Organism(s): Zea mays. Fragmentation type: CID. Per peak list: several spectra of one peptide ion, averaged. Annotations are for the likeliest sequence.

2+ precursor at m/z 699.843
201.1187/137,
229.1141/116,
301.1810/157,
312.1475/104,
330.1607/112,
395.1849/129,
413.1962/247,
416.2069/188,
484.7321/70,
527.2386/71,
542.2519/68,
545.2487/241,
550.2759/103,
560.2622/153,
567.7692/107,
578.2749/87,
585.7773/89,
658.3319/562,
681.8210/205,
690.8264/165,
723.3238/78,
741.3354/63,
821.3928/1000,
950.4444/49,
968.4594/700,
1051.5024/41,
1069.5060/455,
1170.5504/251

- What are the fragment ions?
  301.1810 y3 +GPK; 416.2069 y4 +N[Deamidated]; 545.2487 y5 +E; 658.3319 y6 +L; 821.3928 y7 +Y; 968.4594 y8 +F; 484.7321 y8 2+; 1069.5060 y9 +T; 1170.5504 y10 +T; 585.7773 y10 2+; 229.1141 b2 +DL; 330.1607 b3 +T; 578.2749 b5 +TF; 741.3354 b6 +Y; 527.2386 y5-H2O; 950.4444 y8-H2O; 1051.5024 y9-H2O; 312.1475 b3-H2O; 413.1962 b4-H2O; 560.2622 b5-H2O; 723.3238 b6-H2O; 201.1187 a2; 550.2759 a5; 690.8264 precursor-H2O 2+

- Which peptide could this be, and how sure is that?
  DLTTFYLEN[Deamidated]GPK
Conf.: 0.99

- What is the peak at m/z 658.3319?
  The signal at m/z 658.3319 is annotated y6: the last 6 residues (LENGPK), charge 1+.

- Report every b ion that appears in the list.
  b2, b3, b5 and b6.

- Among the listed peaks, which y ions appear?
  y3, y4, y5, y6, y7, y8, y9 and y10.

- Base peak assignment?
  Peak at m/z 821.3928, assigned y7: the last 7 residues (YLENGPK), charge 1+.